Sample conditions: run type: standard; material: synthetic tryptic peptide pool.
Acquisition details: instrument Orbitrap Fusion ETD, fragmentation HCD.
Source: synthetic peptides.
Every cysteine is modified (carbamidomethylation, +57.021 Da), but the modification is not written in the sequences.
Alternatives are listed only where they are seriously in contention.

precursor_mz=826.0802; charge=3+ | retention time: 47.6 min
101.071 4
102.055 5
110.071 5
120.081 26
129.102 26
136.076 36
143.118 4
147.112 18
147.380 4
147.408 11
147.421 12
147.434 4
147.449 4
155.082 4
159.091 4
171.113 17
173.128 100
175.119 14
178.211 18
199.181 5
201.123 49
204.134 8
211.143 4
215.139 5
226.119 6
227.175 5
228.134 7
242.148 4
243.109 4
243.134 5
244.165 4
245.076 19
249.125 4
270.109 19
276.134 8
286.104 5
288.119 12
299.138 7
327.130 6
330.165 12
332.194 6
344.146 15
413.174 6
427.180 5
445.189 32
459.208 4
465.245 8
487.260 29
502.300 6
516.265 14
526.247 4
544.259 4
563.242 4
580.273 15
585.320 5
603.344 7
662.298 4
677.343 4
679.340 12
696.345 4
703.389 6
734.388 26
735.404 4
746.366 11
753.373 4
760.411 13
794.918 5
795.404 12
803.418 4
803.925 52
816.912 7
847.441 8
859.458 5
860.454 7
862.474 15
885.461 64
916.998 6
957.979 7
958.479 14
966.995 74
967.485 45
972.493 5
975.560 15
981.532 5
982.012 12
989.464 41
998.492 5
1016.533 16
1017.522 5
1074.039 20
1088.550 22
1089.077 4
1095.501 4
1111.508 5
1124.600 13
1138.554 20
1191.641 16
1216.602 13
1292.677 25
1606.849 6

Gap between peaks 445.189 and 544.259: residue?
A gap of 99.070 fits valine (V), residue mass 99.068.

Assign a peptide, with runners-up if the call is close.
SLEDVYYSNLTSELKMTGLQGK, probability 99%

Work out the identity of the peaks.
* 101.071 = Imm-Q
* 102.055 = Imm-E
* 129.102 = y1-H2O
* 136.076 = Imm-Y
* 143.118 = GL-CO internal
* 147.112 = y1
* 171.113 = GL internal
* 173.128 = a2
* 201.123 = b2
* 204.134 = y2
* 215.139 = LT internal
* 228.134 = NL internal
* 242.148 = LQ internal
* 243.134 = y5-NH3²⁺
* 245.076 = ED internal
* 299.138 = YY-CO internal
* 327.130 = YY internal
* 330.165 = b3
* 332.194 = y3
* 344.146 = EDV internal
* 427.180 = b4-H2O
* 445.189 = b4
* 502.300 = y5
* 516.265 = a5
* 526.247 = b5-H2O
* 544.259 = b5
* 603.344 = y6
* 703.389 = y13²⁺
* 734.388 = y7
* 735.404 = y7 13C
* 760.411 = y14²⁺
* 794.918 = y15-H2O²⁺
* 795.404 = y15-NH3²⁺
* 803.925 = y15²⁺
* 862.474 = y8
* 885.461 = y16²⁺
* 957.979 = y17-H2O²⁺
* 958.479 = y17-NH3²⁺
* 966.995 = y17²⁺
* 967.485 = y17²⁺ 13C
* 975.560 = y9
* 1016.533 = y18²⁺
* 1074.039 = y19²⁺
* 1138.554 = y20²⁺
* 1191.641 = y11
* 1292.677 = y12
* 1606.849 = y15